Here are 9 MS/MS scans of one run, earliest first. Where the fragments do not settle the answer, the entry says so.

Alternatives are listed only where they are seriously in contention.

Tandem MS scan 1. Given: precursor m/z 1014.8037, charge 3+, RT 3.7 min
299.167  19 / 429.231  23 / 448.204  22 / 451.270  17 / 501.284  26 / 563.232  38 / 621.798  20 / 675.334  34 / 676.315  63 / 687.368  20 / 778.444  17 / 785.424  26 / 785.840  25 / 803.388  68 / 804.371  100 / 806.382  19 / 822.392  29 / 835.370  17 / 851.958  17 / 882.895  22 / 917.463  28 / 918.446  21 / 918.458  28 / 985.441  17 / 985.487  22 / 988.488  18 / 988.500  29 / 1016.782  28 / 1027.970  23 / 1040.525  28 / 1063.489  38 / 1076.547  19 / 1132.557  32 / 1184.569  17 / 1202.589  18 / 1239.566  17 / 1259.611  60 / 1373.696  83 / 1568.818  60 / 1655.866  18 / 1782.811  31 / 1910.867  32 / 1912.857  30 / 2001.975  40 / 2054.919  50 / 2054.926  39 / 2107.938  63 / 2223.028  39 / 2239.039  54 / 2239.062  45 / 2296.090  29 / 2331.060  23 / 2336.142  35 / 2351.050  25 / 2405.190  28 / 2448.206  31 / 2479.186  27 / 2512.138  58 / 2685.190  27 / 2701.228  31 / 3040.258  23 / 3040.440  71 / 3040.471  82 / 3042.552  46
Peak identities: {"y4": 448.20, "y5": 563.23, "y6": 676.32, "y8": 804.37, "y9": 917.46, "y10": 988.50, "y12": 1132.56, "y14": 1373.70, "y16 2+": 785.42, "y26": 2701.23, "b4": 429.23, "b7": 822.39, "b8": 985.44, "b16": 1782.81, "b17": 1910.87, "b19": 2054.92, "b21": 2239.04, "b22": 2296.09, "y13-H2O 2+": 621.80, "b6-H2O": 675.33, "b20-H2O": 2107.94}
Match: DLLSTYEYDGDNSPVIQGSALGALN[Deamidated]GDEK - confident
Precursor mass error: -3.2 ppm
Observed mass: 3041.389 Da
Residues the ladder does not order: D1-L3, T5-E7, D9-S13, P14-V15, G18-S19, G26-K29

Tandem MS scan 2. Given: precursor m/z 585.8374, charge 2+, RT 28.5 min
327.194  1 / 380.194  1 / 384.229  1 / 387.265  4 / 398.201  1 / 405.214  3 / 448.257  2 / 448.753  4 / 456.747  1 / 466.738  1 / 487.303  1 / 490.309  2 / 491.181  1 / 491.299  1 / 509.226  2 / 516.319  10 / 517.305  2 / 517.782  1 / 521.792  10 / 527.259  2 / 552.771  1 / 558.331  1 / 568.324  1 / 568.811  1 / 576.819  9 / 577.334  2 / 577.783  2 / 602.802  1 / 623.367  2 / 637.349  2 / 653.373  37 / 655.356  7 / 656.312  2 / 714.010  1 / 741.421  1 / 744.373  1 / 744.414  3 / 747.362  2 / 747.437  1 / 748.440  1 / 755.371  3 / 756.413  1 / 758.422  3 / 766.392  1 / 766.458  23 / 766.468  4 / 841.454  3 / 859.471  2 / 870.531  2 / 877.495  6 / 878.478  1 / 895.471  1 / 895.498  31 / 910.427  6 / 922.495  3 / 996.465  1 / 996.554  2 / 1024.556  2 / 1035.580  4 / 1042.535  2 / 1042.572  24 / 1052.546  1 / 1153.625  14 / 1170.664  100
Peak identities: {"y3": 387.27, "y4": 516.32, "y5": 653.37, "y5 2+": 327.19, "y6": 766.46, "y7": 895.50, "y7 2+": 448.26, "y8": 1042.57, "y8 2+": 521.79, "b3": 405.21, "b5": 655.36, "b8": 996.55, "y6-H2O": 748.44, "y7-H2O": 877.50, "y7-NH3": 878.48, "y8-H2O": 1024.56, "b5-H2O": 637.35, "b6-H2O": 766.39, "precursor-H2O 2+": 576.82, "precursor": 1170.66, "internal-Q[Deamidated]LH": 380.19, "internal-FQ[Deamidated]LH": 527.26}
Match: KFQ[Deamidated]LHEVIR - confident
Precursor mass error: +3.9 ppm
Observed mass: 1169.660 Da
Residues the ladder does not order: V7-I8

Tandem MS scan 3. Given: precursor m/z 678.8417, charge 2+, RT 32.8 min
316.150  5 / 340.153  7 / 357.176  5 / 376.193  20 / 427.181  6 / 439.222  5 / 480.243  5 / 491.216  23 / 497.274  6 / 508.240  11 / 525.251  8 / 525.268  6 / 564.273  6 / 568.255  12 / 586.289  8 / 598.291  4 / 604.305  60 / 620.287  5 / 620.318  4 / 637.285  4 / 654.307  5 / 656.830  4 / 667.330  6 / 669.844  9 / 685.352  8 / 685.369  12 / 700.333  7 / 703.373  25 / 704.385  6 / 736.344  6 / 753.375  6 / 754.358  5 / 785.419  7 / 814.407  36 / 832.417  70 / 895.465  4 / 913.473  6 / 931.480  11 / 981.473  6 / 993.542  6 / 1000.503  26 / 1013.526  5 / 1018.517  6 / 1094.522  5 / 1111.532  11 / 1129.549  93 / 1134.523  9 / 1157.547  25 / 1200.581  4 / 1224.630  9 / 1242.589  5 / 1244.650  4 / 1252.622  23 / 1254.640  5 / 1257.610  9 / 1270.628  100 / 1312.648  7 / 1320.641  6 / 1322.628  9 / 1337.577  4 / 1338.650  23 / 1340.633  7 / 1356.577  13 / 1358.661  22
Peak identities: {"y4": 376.19, "y5": 491.22, "y6": 604.31, "y7": 703.37, "y8": 832.42, "y9": 931.48, "y10": 1000.50, "y11": 1129.55, "b3": 357.18, "b5": 525.27, "b6": 654.31, "b7": 753.38, "y6-H2O": 586.29, "y7-H2O": 685.37, "y8-H2O": 814.41, "y9-H2O": 913.47, "y11-H2O": 1111.53, "y12-H2O": 1224.63, "b3-NH3": 340.15, "b5-NH3": 508.24, "b6-NH3": 637.29, "b7-NH3": 736.34, "a5": 497.27, "internal-ES[Dehydrated]VE": 427.18}
Match: NIES[Dehydrated]VEVIDGSGR - likely; NIESVE[Dehydrated]VIDGSGR - unlikely
Localization is not certain.
Observed mass: 1355.669 Da

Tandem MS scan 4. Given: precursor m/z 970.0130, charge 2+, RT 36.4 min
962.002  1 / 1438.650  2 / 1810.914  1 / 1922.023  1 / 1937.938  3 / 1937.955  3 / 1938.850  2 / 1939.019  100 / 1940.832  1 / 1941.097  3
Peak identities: {"b13": 1438.65, "precursor": 1939.02}
Match: TGQ[Deamidated]VASYDKATWELLKK - unlikely
Observed mass: 1938.011 Da

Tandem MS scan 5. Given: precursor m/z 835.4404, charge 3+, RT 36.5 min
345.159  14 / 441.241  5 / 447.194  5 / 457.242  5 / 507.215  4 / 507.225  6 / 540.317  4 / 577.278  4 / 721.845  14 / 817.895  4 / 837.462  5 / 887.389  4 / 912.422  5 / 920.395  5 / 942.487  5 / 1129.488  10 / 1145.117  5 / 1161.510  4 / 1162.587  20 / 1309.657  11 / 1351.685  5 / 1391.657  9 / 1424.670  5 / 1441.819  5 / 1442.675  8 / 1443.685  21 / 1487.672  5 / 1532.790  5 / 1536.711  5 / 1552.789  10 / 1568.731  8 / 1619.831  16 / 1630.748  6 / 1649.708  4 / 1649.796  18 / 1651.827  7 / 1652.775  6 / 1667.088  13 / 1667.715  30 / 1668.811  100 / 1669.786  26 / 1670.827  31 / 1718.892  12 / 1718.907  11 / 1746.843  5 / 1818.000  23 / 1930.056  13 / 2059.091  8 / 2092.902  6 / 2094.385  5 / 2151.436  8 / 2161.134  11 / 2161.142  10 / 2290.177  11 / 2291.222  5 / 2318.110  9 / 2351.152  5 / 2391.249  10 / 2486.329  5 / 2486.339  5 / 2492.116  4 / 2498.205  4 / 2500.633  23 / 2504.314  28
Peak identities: {"y7": 912.42, "y14": 1532.79, "y15": 1619.83, "y16": 1718.89, "y20": 2161.14, "y21": 2290.18, "y22": 2391.25, "precursor": 2504.31}
Match: LTETELVVSPLKGGPADEQ[Deamidated]TYKK - possible
Observed mass: 2503.299 Da

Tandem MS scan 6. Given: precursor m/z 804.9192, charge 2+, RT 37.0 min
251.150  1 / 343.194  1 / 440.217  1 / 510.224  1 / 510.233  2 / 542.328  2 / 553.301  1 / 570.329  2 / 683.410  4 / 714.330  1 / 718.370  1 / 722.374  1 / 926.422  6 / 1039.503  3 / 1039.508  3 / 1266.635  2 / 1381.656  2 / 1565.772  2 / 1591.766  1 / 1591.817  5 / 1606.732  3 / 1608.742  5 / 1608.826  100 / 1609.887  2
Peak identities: {"y4": 510.23, "y8": 926.42, "y9": 1039.50, "y11": 1266.64, "y12": 1381.66, "b3": 343.19, "b5": 570.33, "b6": 683.41, "b4-NH3": 440.22, "b5-NH3": 553.30, "a5": 542.33, "precursor": 1608.83}
Match: KVDNIISTIDYN[Deamidated]GR - likely
Observed mass: 1607.824 Da

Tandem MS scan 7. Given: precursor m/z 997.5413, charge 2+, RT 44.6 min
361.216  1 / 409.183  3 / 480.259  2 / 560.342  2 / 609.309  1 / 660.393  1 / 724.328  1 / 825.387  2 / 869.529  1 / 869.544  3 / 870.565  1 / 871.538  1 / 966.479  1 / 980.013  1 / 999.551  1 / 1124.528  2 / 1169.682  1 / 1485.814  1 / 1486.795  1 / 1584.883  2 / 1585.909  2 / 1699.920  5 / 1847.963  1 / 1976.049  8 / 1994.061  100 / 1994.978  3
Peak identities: {"y5": 560.34, "y8": 869.54, "y11": 1169.68, "y14": 1486.80, "y15": 1585.91, "y16": 1699.92, "b3": 409.18, "b5": 609.31, "b6": 724.33, "b7": 825.39, "b17": 1847.96, "precursor": 1994.06}
Match: FFNVTN[Deamidated]TGDKPLVLSNVK - likely; FFN[Deamidated]VTNTGDKPLVLSNVK - unlikely
Localization is not certain.
Observed mass: 1993.068 Da

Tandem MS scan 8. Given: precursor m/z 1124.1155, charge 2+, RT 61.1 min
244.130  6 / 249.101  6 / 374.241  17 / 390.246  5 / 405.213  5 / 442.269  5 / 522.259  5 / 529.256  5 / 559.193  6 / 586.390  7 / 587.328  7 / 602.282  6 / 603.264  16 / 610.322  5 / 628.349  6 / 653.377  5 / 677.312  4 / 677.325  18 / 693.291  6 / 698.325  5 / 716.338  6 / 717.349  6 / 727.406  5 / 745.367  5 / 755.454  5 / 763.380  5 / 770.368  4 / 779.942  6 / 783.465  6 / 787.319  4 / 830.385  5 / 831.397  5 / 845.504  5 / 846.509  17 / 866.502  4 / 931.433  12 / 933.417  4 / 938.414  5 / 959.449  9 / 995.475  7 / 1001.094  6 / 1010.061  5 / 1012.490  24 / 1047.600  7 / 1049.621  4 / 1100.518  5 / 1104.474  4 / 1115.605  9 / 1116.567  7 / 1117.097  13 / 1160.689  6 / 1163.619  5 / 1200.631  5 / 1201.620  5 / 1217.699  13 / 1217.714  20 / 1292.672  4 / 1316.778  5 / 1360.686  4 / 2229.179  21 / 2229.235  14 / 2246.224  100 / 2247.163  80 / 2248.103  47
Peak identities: {"y4": 374.24, "y6": 586.39, "y9": 845.50, "y11": 1047.60, "y12": 1160.69, "y13": 1217.71, "y14": 1316.78, "b6": 603.26, "b7": 716.34, "b8": 830.39, "b9": 931.43, "b12": 1200.63, "b7-H2O": 698.33, "b10-H2O": 1012.49, "precursor-NH3 2+": 1115.61}
Match: SDASQ[Deamidated]LLNTVGLTTSTAVLGAVK - probable
Precursor mass error: +7.1 ppm
Observed mass: 2246.216 Da
Residues the ladder does not order: S1-L6, S15-A17, V18-L19, G20-K23

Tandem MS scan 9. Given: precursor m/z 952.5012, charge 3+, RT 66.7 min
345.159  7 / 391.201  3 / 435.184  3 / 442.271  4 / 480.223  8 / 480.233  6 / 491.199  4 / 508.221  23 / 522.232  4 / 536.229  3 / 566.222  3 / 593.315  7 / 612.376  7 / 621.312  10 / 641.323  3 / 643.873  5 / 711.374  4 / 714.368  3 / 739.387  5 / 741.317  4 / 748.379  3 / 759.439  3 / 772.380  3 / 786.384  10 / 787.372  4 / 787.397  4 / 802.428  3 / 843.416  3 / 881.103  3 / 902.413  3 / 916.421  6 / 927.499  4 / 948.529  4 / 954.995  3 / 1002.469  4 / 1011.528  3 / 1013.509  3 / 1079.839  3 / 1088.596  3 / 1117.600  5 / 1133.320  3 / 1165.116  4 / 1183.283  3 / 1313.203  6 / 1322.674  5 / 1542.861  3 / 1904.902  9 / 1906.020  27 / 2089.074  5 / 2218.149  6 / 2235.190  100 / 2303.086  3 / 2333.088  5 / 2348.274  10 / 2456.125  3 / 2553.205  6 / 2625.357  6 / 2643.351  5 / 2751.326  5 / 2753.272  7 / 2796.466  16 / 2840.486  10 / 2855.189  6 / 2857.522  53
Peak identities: {"y6": 711.37, "y20": 2235.19, "y21": 2348.27, "y23": 2625.36, "y23 2+": 1313.20, "b3": 345.16, "b4": 508.22, "b5": 621.31, "y4-H2O": 442.27, "y20-NH3": 2218.15, "b4-NH3": 491.20, "a5": 593.32, "internal-NYI": 391.20}
Match: MVNYIPIEGMVSQ[Deamidated]NVLNKIHNIEAK - unlikely; MVNYIPIEGMVSQN[Deamidated]VLNKIHNIEAK - unlikely; MVNYIPIEGMVSQNVLN[Deamidated]KIHNIEAK - unlikely
Localization is not certain.
Observed mass: 2854.482 Da

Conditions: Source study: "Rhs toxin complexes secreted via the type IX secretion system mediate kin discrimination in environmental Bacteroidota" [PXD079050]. Organism(s): Chryseobacterium nematophagum. Conditions of this sample: material: culture supernatant (secreted proteins); time: overnight culture; extract: TCA precipitation. Digestion protease: trypsin. Instrument used: timsTOF HT.